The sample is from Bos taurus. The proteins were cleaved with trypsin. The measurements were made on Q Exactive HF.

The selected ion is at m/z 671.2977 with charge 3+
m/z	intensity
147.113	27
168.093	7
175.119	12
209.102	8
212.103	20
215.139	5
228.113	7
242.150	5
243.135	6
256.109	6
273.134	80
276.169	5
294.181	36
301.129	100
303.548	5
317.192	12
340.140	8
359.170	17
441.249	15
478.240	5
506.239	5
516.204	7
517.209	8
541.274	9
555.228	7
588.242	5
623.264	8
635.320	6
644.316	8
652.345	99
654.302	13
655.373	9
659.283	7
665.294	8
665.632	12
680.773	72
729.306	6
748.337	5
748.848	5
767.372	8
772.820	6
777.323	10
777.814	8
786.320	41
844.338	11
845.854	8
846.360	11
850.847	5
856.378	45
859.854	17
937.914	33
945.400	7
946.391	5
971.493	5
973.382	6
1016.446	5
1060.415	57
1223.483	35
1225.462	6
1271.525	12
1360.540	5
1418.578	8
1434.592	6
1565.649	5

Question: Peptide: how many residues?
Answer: A total of 17 residues.

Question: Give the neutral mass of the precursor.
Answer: (m/z − 1.00728) × 3 = 2010.871 Da.

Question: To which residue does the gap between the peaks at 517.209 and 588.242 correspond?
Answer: With a residue mass of 71.037, alanine (A) matches the gap of 71.033.

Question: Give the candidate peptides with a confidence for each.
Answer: HYSEAAADREDDPNFFK (very high)

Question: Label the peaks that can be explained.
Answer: y1 = 147.113 | y2 = 294.181 | y3 = 441.249 | y5 = 652.345 | y6 = 767.372 | y13++ = 748.337 | y15++ = 856.378 | y16++ = 937.914 | b2 = 301.129 | b4 = 517.209 | b5 = 588.242 | b6 = 659.283 | b11++ = 623.264 | b12 = 1360.540 | b12++ = 680.773 | b13++ = 729.306 | b14++ = 786.320 | b15++ = 859.854 | y2-H2O = 276.169 | y5-NH3 = 635.320 | b14-H2O++ = 777.323 | b14-NH3++ = 777.814 | b15-H2O++ = 850.847 | a2 = 273.134 | prec-H2O+++ = 665.294 | int PN = 212.103 | int PNF = 359.170 | int PNFF = 506.239 | int DRED = 516.204 | prec-H2O+++ M+1 = 665.632

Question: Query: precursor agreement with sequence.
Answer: Error in ppm: +0.2 (calculated m/z 671.2975).

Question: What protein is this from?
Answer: Glutamate dehydrogenase 1, mitochondrial (GLUD1, P00366), residues 52 to 68.

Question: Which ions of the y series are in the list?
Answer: y1, y2, y3, y5, y6, y13, y15 and y16.